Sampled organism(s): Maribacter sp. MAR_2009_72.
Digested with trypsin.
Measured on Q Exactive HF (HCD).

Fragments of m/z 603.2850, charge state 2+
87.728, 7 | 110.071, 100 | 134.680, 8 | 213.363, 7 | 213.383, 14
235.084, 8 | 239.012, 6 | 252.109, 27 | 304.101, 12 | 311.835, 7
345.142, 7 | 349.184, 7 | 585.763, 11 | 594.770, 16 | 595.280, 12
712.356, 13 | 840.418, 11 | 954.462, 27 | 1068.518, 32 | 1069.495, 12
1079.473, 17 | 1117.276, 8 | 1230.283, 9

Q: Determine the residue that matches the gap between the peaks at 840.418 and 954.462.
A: They sit 114.044 apart, and that matches asparagine (N) (residue mass 114.043).

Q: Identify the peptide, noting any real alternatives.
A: HNNQTYVSSR (0.99)

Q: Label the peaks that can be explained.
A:
349.18  y3
712.36  y6
840.42  y7
954.46  y8
1068.52  y9
252.11  b2
235.08  b2-NH3
594.77  p-NH3^2+
110.07  immonium H

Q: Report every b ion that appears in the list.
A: b2.